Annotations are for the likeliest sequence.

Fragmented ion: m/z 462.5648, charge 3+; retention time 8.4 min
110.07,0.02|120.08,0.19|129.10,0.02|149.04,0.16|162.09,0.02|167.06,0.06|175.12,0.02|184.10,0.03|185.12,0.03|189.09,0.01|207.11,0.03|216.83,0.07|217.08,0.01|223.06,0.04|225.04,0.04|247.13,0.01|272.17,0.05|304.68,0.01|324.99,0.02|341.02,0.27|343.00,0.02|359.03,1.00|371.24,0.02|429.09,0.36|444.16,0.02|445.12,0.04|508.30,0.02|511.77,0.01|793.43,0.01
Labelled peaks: y1 +R (175.12); y2 +P (272.17); y3 +V (371.24); y4 +H (508.30); y6 +GK[Succinyl] (793.43); y9 2+ +TGA (511.77); a2 (207.11); Imm-H (110.07); Imm-F (120.08)
Putative peptide: FSETGAGK[Succinyl]HVPR, probability 40%; or none of these, probability 60%
Measured neutral mass: 1384.673 Da

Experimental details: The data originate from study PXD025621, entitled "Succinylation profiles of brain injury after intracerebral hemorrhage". Sample source (organism): Mus musculus. Protease for the digest: trypsin. Instrument = Q Exactive HF; fragmentation = HCD.